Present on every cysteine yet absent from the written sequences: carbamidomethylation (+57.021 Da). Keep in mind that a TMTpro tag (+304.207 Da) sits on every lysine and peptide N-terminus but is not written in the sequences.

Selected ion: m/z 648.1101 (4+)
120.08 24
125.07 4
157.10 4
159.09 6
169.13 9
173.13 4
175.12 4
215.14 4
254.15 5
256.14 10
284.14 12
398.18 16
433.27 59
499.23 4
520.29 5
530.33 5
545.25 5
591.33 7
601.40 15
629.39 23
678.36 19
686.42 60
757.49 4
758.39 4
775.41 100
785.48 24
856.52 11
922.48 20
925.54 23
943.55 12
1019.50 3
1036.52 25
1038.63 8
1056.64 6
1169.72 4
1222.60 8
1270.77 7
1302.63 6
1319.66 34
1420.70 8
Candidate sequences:
1. QPVGVASIITPWNFPSAMITR	0.99
Molecular formula: C113[13C]7H190N28[15N]2O31S; Matched intensity: 97%; Protein match: Succinate-semialdehyde dehydrogenase, mitochondrial (Aldh5a1, P51650); Location: 181-201; Species: Rattus norvegicus; Measured neutral mass: 2588.411 Da
Interpreted peaks:
- 175.12: y1
- 520.29: y4
- 591.33: y5
- 678.36: y6
- 775.41: y7
- 922.48: y8
- 1036.52: y9
- 1222.60: y10
- 1319.66: y11
- 1420.70: y12
- 433.27: b1
- 530.33: b2
- 629.39: b3
- 686.42: b4
- 785.48: b5
- 856.52: b6
- 943.55: b7
- 1056.64: b8
- 1169.72: b9
- 1270.77: b10
- 758.39: y7-NH3
- 1019.50: y9-NH3
- 1302.63: y11-NH3
- 925.54: b7-H2O
- 1038.63: b8-H2O
- 601.40: a3
- 757.49: a5
- 157.10: internal-VG
- 215.14: internal-IT
- 254.15: internal-PVG
- 256.14: internal-PW-CO
- 284.14: internal-PW
- 398.18: internal-PWN
- 499.23: internal-TPWN
- 545.25: internal-PWNF
- 120.08: imm(F)
- 159.09: imm(W)

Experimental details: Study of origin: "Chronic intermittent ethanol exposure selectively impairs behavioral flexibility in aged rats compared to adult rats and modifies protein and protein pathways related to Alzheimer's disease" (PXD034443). The sample was obtained from Rattus norvegicus. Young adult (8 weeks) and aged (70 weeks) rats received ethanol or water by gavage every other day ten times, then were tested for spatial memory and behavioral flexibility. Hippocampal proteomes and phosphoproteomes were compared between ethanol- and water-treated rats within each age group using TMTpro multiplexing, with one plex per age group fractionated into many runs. Sample conditions: material: hippocampus; time: young adult (8 weeks old at start); tmt mix: ethanol gavage and water gavage rats; fraction: 23. The peptides come from proteins digested with trypsin. The mass spectrometer used for acquisition was Q Exactive HF.